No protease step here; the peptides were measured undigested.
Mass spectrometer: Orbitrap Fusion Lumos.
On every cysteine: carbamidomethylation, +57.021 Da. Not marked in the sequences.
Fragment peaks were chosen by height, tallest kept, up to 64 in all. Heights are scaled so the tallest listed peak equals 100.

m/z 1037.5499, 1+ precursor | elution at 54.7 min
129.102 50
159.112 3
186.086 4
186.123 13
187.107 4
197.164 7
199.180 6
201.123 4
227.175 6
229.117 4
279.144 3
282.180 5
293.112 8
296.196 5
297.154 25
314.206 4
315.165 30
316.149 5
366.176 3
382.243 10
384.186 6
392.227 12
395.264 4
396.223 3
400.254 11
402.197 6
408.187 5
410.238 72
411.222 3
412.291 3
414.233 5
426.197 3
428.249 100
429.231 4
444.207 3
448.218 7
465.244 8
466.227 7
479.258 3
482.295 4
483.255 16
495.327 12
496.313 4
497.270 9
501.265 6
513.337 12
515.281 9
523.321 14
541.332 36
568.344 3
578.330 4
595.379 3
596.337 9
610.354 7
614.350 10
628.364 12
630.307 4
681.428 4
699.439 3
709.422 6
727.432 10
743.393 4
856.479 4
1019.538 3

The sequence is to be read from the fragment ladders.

Precursor m/z 1037.5499, charge 1+, neutral mass 1036.543 Da.

The b ions, taken from the N-terminus, build up from a proton (1.007):
b(n) 315.165: +314.158 = a gap consistent with K + W, or Q + W
b(n) 428.249: +113.084 = L/I
b(n) 541.332: +113.083 = L/I
b(n) 628.364: +87.032 = S
b(n) 727.432: +99.068 = V
b(n) 856.479: +129.047 = E
Step from the final b ion to the whole peptide (MH+ - H2O): 163.06 = Y

Sequence with mass gaps: [314.158]LLSVEY. Mass does not tell L from I, so L stands for either.

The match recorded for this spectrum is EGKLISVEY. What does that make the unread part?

EGK weighs 314.159, for the gap of 314.158.
Whole peptide: calculated 1036.544 Da, measured 1036.543.

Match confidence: confident, 99%
Peak annotations:
159.112 internal-SV-CO
186.123 internal-GK
187.107 internal-SV
199.180 internal-LI-CO
201.123 internal-IS
227.175 internal-LI
229.117 internal-VE
293.112 y2-H2O
296.196 internal-LIS-H2O
314.206 internal-LIS
315.165 b3
316.149 internal-SVE
400.254 a4
410.238 b4-H2O
411.222 b4-NH3
412.291 internal-GKLI
428.249 b4
429.231 internal-ISVE
513.337 a5
523.321 b5-H2O
541.332 b5
610.354 b6-H2O
628.364 b6
699.439 a7
709.422 b7-H2O
727.432 b7
856.479 b8
1019.538 parent-H2O